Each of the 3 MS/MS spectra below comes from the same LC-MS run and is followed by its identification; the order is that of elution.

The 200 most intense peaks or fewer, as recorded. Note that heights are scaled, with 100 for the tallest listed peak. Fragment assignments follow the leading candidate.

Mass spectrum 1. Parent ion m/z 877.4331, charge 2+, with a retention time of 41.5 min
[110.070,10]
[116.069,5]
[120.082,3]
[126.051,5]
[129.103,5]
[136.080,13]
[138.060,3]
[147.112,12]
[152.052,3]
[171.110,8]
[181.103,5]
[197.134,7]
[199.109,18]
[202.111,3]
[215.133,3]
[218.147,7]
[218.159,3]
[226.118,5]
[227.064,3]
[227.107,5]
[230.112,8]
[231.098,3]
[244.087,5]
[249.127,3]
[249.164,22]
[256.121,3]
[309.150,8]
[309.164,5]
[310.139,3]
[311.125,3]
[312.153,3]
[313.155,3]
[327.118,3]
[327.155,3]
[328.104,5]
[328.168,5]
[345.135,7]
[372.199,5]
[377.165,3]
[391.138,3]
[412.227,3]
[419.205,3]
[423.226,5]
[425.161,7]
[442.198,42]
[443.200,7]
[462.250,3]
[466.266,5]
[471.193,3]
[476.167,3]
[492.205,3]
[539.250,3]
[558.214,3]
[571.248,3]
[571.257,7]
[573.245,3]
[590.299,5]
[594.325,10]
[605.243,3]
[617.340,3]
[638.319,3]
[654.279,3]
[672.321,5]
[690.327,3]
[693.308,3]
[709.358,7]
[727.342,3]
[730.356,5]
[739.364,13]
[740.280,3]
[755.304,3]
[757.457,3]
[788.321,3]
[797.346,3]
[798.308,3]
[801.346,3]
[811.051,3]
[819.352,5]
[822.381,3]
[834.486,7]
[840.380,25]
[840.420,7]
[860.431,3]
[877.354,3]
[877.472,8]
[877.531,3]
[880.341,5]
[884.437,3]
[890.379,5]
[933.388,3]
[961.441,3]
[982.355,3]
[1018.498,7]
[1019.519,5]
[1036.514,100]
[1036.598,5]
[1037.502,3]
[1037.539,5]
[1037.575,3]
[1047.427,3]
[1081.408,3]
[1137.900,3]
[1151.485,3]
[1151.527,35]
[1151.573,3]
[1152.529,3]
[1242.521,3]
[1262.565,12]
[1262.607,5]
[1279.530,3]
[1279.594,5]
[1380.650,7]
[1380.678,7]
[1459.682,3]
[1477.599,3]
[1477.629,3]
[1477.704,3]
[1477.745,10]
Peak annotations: 147.112 is y1 +K | 218.147 is y2 +A | 466.266 is y4 +TF | 594.325 is y5 +Q | 709.358 is y6 +D | 840.380 is y7 +M | 1036.514 is y9 +PV | 1151.527 is y10 +D | 1279.594 is y11 +Q | 1380.650 is y12 +T | 1477.704 is y13 +P | 739.364 is y13 2+ | 129.103 is y1-H2O | 822.381 is y7-H2O | 1018.498 is y9-H2O | 1262.565 is y11-NH3 | 1459.682 is y13-H2O | 730.356 is y13-H2O 2+ | 249.164 is a2 | 312.153 is DPV internal | 328.168 is PVM internal | 539.250 is PTQDP internal | 571.257 is PVMDQ internal | 638.319 is PTQDPV internal | 120.082 is F immonium | 1152.529 is y10 M+1
ID: LYPTQDPVMDQTFAK
Estimated confidence: 99%
Elemental formula: C79H120N18O25S; Mass error: +7.1 ppm

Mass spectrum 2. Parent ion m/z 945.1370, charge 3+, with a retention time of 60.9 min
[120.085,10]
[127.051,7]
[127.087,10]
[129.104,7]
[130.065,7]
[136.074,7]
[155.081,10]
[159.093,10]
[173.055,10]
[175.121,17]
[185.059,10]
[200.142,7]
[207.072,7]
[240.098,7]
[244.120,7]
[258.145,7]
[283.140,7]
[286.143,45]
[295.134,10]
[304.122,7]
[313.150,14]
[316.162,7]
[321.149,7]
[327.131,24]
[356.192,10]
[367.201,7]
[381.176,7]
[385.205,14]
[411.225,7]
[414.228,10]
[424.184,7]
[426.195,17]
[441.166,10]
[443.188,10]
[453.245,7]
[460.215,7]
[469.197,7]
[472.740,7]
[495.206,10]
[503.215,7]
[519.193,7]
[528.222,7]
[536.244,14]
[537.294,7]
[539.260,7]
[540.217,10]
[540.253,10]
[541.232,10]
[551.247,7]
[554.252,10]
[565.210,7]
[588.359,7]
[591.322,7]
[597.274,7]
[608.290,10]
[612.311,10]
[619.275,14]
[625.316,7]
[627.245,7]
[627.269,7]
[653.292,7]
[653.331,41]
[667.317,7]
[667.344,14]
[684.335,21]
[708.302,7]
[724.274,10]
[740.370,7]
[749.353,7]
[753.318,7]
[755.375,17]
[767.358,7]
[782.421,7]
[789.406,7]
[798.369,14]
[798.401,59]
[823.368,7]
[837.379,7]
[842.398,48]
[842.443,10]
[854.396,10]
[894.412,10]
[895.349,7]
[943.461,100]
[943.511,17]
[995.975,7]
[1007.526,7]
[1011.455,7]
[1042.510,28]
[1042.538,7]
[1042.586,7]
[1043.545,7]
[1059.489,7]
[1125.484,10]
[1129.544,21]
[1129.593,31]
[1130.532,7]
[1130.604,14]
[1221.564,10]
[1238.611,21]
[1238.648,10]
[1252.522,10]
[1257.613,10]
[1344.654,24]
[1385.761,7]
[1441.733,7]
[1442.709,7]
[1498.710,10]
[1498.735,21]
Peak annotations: 175.121 is y1 +R | 684.335 is y5 | 755.375 is y6 +A | 842.398 is y7 +S | 943.461 is y8 +T | 1042.538 is y9 +V | 1129.544 is y10 +S | 1257.613 is y11 +Q | 1344.654 is y12 +S | 1498.735 is y14 +GP | 798.401 is y15 2+ +P | 173.055 is b2 +DG | 286.143 is b3 +L | 385.205 is b4 +V | 1011.455 is b10 | 1238.611 is b12 +NL | 667.317 is y5-NH3 | 367.201 is b4-H2O | 894.412 is b9-H2O | 1221.564 is b12-NH3 | 258.145 is a3 | 313.150 is PSQ internal | 327.131 is PND internal | 426.195 is PNDV internal | 443.188 is NDVN internal | 554.252 is PGPSQS internal | 1043.545 is y9 M+1
ID: DGLVSNPNDVNLPGPSQSVTSAFQSFR
Estimated confidence: 99%
Elemental formula: C122H189N35O43; Mass error: +7.5 ppm

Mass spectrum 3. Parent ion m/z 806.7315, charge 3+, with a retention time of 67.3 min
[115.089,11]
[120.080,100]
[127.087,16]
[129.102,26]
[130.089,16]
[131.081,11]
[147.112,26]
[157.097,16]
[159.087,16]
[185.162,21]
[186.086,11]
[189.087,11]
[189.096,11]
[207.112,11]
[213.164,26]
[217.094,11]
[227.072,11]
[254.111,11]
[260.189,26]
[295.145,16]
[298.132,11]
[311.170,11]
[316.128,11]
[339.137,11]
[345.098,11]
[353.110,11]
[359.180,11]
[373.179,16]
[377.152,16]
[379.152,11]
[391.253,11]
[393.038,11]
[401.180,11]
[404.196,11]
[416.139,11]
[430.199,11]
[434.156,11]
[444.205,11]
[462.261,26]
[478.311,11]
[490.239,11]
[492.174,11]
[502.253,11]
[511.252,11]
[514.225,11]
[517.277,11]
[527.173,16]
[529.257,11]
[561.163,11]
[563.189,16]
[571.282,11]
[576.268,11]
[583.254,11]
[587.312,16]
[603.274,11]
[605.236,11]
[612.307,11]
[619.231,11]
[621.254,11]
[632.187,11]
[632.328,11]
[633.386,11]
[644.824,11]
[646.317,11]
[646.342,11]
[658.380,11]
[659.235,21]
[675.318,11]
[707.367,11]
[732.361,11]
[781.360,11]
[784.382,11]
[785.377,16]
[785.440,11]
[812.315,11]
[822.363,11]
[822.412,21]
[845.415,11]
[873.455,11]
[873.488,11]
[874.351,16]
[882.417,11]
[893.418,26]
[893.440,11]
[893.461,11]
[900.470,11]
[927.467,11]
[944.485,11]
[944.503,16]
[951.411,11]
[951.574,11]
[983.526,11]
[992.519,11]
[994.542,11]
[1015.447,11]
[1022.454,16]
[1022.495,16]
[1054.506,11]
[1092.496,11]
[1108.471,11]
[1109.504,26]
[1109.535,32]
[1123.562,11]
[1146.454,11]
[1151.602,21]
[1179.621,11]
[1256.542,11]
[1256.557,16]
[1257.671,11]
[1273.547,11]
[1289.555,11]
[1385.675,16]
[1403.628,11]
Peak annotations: 147.112 is y1 +K | 478.311 is y4 +FLA | 707.367 is y6 +ND | 822.412 is y7 +D | 893.440 is y8 +A | 1022.495 is y9 +E | 1109.504 is y10 +S | 1256.557 is y11 +F | 1403.628 is y12 +F | 213.164 is b2 +VL | 646.317 is b7 | 873.455 is b9 +IN | 944.485 is b10 +A | 129.102 is y1-H2O | 130.089 is y1-NH3 | 1092.496 is y10-NH3 | 927.467 is b10-NH3 | 185.162 is a2 | 377.152 is GTSM internal | 404.196 is NAAF internal | 416.139 is ADND internal | 492.174 is DNDF internal | 120.080 is F immonium
ID: VLGGTSMINAAFFSEADNDFLAK
Estimated confidence: 99%
Elemental formula: C108H164N26O35S; Mass error: +6.3 ppm

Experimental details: Organism of origin: Cannabis sativa. About 50 mg hypocotyl lysed (PreOmics iST), homogenized, sequentially extracted into 3 cell wall protein fractions, Bradford quantified, 50 µg digested (iST); nanoLC (Eksigent NanoLC-425) coupled to TripleTOF 6600+. Conditions of this sample: material: hypocotyl; treatment: cadmium + silicon. Cleavage enzyme: trypsin. How were the spectra acquired? On TripleTOF 6600, using CID.